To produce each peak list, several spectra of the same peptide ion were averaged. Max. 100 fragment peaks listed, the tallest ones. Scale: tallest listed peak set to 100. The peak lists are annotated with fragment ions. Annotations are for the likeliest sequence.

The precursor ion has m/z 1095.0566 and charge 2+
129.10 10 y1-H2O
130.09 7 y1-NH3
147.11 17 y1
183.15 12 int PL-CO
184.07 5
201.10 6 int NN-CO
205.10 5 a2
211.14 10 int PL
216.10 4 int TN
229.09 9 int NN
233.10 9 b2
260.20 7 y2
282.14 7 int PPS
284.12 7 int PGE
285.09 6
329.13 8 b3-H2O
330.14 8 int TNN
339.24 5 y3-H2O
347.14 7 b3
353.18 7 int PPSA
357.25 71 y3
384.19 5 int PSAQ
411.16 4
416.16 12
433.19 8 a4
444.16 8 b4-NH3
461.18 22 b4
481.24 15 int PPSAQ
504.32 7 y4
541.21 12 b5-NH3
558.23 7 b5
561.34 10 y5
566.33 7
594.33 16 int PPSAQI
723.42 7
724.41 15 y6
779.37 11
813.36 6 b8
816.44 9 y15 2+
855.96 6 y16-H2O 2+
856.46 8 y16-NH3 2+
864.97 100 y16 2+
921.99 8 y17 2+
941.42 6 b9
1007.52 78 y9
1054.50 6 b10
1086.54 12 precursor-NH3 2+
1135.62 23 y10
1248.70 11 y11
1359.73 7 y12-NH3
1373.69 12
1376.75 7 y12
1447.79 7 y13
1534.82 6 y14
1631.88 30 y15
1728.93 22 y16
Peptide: MTNNPPSAQIKPGEYGFPLK
Chance of being right: 99%
PTMs: none
Elemental formula: C99H153N25O29S
Share of listed intensity explained: 92%
Species: Escherichia coli
Order not fixed by the main ion series: M1-T2, P12-E14

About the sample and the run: Derived from Escherichia coli. The experiment used HCD for fragmentation.